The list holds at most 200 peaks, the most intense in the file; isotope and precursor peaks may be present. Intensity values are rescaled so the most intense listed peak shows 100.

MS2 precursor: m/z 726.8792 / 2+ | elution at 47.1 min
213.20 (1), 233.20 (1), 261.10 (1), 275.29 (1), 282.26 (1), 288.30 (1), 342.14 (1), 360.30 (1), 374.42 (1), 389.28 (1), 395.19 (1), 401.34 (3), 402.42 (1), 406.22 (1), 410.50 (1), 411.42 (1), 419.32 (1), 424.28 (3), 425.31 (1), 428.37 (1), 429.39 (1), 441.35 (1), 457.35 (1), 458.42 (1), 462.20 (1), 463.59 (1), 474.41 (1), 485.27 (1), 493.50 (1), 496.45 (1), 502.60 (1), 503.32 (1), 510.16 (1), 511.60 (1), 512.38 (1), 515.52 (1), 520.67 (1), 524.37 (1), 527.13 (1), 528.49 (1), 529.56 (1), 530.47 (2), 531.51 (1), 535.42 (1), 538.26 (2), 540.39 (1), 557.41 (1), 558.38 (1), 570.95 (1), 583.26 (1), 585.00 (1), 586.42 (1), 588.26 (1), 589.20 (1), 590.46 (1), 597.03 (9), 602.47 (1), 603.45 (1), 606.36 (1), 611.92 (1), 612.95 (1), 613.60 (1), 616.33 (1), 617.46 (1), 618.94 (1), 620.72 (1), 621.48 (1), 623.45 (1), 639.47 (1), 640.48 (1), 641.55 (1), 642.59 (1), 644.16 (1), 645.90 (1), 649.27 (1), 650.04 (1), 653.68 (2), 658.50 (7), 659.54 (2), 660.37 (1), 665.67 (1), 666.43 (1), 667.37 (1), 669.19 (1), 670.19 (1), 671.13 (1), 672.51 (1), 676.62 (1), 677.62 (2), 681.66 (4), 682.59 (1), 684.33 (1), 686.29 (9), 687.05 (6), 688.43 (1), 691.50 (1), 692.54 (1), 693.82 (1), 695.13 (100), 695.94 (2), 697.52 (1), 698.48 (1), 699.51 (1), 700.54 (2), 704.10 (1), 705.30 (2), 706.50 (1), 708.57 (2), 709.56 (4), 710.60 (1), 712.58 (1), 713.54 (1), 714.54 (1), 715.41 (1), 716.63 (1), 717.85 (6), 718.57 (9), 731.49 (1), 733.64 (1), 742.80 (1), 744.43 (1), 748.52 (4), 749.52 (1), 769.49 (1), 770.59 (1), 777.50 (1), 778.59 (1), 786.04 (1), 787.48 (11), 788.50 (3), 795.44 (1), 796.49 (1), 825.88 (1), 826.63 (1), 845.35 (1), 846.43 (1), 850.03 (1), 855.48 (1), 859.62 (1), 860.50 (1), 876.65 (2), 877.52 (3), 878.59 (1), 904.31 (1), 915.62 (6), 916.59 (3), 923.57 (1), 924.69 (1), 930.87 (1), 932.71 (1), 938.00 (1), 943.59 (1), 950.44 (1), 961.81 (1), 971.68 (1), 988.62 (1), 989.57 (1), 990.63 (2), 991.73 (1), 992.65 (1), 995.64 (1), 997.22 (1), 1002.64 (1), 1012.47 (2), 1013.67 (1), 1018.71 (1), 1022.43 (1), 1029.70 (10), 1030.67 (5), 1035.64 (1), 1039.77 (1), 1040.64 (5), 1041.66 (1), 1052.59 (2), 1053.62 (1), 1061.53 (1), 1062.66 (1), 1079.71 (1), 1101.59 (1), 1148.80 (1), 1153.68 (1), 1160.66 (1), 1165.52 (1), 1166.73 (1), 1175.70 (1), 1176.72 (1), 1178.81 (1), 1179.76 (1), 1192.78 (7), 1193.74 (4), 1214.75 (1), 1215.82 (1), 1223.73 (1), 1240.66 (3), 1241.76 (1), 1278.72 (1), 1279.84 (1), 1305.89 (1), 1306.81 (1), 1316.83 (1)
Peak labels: 401.34 y3 +LLR, 530.47 y4 +E, 658.50 y5 +Q, 787.48 y6 +E, 915.62 y7 +K, 1029.70 y8 +N, 1192.78 y9 +Y, 597.03 y9++, 653.68 y10++ +L, 424.28 b3 +M(ox)LY, 402.42 y3 isotope, 425.31 b3 isotope, 531.51 y4 isotope, 659.54 y5 isotope, 788.50 y6 isotope, 916.59 y7 isotope, 1030.67 y8 isotope, 1193.74 y9 isotope
Top hit: M(ox)LYNKEQELLR
Conf.: 99%
Close rivals: nothing close
Monoisotopic mass: 1451.7443 Da
Mass error: -0.3 ppm
Intensity explained: 22%
Cleavages seen: 8 of 10
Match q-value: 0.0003
Organism: Clostridioides difficile
Neutral mass: 1451.744 Da
Order not shown by the fragments: L9-R11

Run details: Organism: Clostridioides difficile 630. Recorded for this sample: strain: 630Δerm; material: cells; extract: cytosolic protein fraction; medium: brain heart infusion (BHI) complex medium; time: late exponential phase; internal standard: 15N-labelled cells grown on 15N-CDCM. Digestion of the proteins employed trypsin. Instrument: LTQ Orbitrap Velos (fragmentation by CID). The fragment scans are low resolution (about ±0.5 m/z).